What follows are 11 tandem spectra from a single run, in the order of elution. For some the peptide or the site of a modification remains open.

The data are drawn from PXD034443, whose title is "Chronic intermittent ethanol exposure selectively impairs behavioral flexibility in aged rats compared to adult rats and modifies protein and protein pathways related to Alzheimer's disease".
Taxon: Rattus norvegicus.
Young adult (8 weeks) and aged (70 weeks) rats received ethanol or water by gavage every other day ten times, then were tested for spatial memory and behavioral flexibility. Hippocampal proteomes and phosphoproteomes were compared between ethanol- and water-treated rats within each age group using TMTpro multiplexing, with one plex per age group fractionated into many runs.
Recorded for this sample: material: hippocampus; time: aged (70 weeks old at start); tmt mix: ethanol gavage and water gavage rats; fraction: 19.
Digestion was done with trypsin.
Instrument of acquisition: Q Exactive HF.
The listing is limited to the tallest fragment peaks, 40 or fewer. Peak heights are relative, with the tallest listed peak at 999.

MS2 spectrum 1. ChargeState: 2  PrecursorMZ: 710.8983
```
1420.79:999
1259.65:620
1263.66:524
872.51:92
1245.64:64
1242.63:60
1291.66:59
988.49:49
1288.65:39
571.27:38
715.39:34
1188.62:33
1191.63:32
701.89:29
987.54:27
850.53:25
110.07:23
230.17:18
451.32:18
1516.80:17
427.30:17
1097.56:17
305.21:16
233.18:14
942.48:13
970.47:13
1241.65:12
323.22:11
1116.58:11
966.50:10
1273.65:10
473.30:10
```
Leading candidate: [+304.2071]-EDGISAAK[+304.2071] with a sodium ion in place of a proton (+21.982 Da); the site is not settled (40%)
Measured neutral mass: 1419.782 Da
Interpreted peaks:
cleaved tag 305.21
y1 451.32
b2 571.27
precursor-H2O^2+ 701.89
y6 850.53
a7 942.48
b7 970.47
y7 987.54
precursor 1420.79

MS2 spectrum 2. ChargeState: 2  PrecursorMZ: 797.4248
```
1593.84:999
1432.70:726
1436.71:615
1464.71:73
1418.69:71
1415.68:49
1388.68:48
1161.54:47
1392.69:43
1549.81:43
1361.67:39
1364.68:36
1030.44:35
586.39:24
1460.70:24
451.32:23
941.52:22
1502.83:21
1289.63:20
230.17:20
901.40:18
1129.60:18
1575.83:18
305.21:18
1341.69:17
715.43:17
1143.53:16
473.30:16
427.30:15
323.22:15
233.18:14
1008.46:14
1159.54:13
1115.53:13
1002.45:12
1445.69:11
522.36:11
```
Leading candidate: [+304.2071]-C[+57.0215]STPEEIK[+304.2071] with a sodium ion in place of a proton (+21.982 Da) (unlocalised) (40%)
Measured neutral mass: 1592.835 Da
Interpreted peaks:
cleaved tag 305.21
y1 451.32
y3 715.43
y5 941.52
a6 1002.45
b6 1030.44
a7 1115.53
y7 1129.60
b7 1143.53
precursor 1593.84

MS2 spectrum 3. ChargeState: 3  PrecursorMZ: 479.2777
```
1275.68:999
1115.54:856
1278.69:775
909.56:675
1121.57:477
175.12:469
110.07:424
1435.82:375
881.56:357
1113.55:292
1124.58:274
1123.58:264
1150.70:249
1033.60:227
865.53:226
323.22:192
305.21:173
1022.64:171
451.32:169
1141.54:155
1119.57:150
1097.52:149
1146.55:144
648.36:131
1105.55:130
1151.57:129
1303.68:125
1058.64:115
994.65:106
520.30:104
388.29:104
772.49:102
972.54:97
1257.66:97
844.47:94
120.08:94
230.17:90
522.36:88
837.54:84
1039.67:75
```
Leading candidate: unassigned
Measured neutral mass: 1434.811 Da

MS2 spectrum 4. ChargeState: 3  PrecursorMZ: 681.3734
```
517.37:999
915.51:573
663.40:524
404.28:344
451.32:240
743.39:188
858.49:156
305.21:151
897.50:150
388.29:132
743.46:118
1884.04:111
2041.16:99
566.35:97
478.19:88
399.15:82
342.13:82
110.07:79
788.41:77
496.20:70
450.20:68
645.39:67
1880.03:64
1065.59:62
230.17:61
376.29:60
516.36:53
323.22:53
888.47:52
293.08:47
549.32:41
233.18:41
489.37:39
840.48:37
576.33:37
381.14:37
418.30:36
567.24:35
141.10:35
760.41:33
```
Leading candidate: [+304.2071]-VIPEDGPAAQN[-17.0265]PDK[+304.2071] (70%)
Measured neutral mass: 2041.098 Da
Interpreted peaks:
cleaved tag 305.21
PED internal 342.13
a1 376.29
PEDG internal 399.15
b1 404.28
y1 451.32
a2 489.37
PEDGP internal 496.20
b2 517.37
y2-NH3 549.32
y2 566.35
PEDGPA internal 567.24
y3-H2O 645.39
y3 663.40
y4-NH3 743.39
b4 743.46
y4 760.41
b5-H2O 840.48
b5 858.49
y5 888.47
b6-H2O 897.50
b6 915.51
b8-H2O 1065.59

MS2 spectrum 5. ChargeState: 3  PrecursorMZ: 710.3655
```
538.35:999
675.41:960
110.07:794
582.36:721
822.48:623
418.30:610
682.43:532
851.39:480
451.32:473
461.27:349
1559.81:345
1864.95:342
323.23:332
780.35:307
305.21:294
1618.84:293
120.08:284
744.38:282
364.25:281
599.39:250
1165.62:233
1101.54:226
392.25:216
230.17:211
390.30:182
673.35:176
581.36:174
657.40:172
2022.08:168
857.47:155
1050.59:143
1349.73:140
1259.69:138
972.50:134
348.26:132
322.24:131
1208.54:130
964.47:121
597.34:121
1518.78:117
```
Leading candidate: [+304.2071]-SC[+57.0215]P[+15.9949]DAIDEVFHSK[+304.2071] (75%)
Measured neutral mass: 2128.075 Da
Interpreted peaks:
imm H 110.07
imm F 120.08
cleaved tag 305.21
a1 364.25
b1 392.25
y1 451.32
y2 538.35
y3-H2O 657.40
y3 675.41
b4 780.35
y4 822.48
b5 851.39
b6 964.47
y6 1050.59
y7 1165.62
b8 1208.54
y9 1349.73
y11-H2O 1559.81

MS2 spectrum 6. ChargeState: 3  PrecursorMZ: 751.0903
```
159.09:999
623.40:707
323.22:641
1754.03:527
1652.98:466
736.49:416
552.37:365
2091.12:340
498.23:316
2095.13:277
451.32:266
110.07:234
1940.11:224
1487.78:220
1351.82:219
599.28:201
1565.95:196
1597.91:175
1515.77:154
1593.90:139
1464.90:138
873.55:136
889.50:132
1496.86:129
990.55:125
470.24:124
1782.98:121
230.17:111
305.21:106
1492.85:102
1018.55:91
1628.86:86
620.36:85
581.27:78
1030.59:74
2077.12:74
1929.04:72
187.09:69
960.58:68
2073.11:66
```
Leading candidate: [+304.2071]-Q[-17.0265]SIWTSTISSHLATK[+304.2071] (30%)
Measured neutral mass: 2250.249 Da
Interpreted peaks:
imm H 110.07
imm W 159.09
cleaved tag 305.21
y1 451.32
y2 552.37
y3 623.40
y4 736.49
y5 873.55
y6 960.58
y7-NH3 1030.59
a11 1487.78
b11 1515.77
b12 1628.86

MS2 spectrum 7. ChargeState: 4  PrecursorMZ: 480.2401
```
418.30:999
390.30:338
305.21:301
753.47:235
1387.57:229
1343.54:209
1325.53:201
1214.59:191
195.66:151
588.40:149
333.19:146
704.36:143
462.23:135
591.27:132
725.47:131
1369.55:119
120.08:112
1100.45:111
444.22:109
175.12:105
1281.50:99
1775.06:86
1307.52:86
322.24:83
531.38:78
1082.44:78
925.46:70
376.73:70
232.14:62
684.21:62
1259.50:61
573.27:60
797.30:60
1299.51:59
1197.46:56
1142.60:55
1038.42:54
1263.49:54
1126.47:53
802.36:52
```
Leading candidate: [+304.2071]-ILGADTSVDLEETGR + a calcium ion in place of two protons (+37.947 Da) (site open) (90%)
Measured neutral mass: 1916.931 Da
Interpreted peaks:
y1 175.12
y2 232.14
cleaved tag 305.21
y3 333.19
a1 390.30
b1 418.30
y4-H2O 444.22
y4 462.23
b2 531.38
y5-H2O 573.27
b3 588.40
y5 591.27
y6 704.36
y10-H2O 1126.47
b9 1214.59
y11 1259.50
y13-H2O 1369.55
y13 1387.57

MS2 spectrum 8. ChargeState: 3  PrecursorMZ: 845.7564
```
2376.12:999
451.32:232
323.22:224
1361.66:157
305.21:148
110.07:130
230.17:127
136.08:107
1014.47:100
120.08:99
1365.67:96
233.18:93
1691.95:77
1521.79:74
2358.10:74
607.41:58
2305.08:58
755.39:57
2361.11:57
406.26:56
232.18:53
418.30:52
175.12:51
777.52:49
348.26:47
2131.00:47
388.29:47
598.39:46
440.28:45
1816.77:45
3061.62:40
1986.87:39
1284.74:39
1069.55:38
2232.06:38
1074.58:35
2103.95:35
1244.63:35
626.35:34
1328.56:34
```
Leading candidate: [+304.2071]-TGYESGDYEMLGEGLGVK[+304.2071] with a sodium ion in place of a proton (+21.982 Da); the site is not settled (40%)
Measured neutral mass: 2534.247 Da
Interpreted peaks:
imm Y 136.08
cleaved tag 305.21
b1 406.26
y1 451.32
y3 607.41
b3 626.35
b4 755.39
y5 777.52
b7 1014.47
y11 1521.79

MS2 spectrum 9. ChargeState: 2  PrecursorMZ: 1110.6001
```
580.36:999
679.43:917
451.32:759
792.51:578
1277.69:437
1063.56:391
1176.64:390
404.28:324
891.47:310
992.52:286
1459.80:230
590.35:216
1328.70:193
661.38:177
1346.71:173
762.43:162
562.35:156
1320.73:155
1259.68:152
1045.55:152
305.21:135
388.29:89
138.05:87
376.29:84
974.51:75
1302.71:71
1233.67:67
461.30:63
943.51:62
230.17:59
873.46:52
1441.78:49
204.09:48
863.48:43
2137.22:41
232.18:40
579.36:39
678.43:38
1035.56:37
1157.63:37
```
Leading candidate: [+304.2071]-VGEATETALTC[+47.9847]LVEK[+304.2071] (90%)
Calculated mass: 2219.1852 Da
Precursor error: +0.2 ppm
Explained intensity: 84%
Cleavages seen: 14 of 14
Measured neutral mass: 2219.186 Da
Interpreted peaks:
cleaved tag 305.21
a1 376.29
b1 404.28
y1 451.32
b2 461.30
a3 562.35
y2 580.36
b3 590.35
b4 661.38
y3 679.43
b5 762.43
y4 792.51
a6 863.48
b6-H2O 873.46
b6 891.47
y5 943.51
b7-H2O 974.51
b7 992.52
a8 1035.56
b8-H2O 1045.55
b8 1063.56
y7 1157.63
b9 1176.64
b10-H2O 1259.68
b10 1277.69

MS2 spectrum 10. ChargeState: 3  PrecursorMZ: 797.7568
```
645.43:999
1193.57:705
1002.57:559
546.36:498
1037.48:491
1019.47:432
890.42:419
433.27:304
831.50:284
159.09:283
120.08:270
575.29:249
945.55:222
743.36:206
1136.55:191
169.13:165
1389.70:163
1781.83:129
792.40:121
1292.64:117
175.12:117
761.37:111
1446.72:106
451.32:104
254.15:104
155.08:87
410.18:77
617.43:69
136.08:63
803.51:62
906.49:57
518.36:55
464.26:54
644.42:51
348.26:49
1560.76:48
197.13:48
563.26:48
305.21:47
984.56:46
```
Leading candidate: [+304.2071]-QIVWNGPVGVFEWE[-18.0106]AFAR (90%)
Calculated mass: 2390.2496 Da
Precursor error: -0.4 ppm
Explained intensity: 91%
Cleavages seen: 15 of 17
Measured neutral mass: 2390.249 Da
Interpreted peaks:
imm F 120.08
GP internal 155.08
imm W 159.09
PV-CO internal 169.13
y1 175.12
PV internal 197.13
GPV internal 254.15
cleaved tag 305.21
b1 433.27
y4 464.26
a2 518.36
b2 546.36
y5 575.29
a3 617.43
b3 645.43
y6-H2O 743.36
y6 761.37
a4 803.51
b4 831.50
y7 890.42
b5 945.55
b6-H2O 984.56
b6 1002.57
y8-H2O 1019.47
y8 1037.48
y9 1136.55
y10 1193.57
y11 1292.64
y12 1389.70
y13 1446.72
y14 1560.76

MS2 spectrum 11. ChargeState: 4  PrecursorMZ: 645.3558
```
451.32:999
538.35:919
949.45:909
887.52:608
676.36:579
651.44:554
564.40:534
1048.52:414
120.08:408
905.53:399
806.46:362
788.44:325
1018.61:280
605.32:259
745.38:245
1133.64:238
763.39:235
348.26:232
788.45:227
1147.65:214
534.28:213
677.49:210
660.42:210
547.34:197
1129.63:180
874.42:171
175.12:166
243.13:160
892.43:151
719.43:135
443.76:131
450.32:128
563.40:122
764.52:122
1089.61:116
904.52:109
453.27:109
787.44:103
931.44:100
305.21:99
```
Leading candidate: [+304.2071]-N[+0.9840]NAASEGVLASFFNSLLSK[+304.2071] (55%); alternatively [+304.2071]-NN[+0.9840]AASEGVLASFFNSLLSK[+304.2071] (40%)
Positional isomers that this scan does not fully resolve.
Measured neutral mass: 2577.394 Da
Interpreted peaks (first sequence):
imm F 120.08
cleaved tag 305.21
y1 451.32
b2 534.28
y2 538.35
b3 605.32
y3 651.44
b4 676.36
b5-H2O 745.38
b5 763.39
y4 764.52
b6-H2O 874.42
b6 892.43
b7-H2O 931.44
b7 949.45
b8 1048.52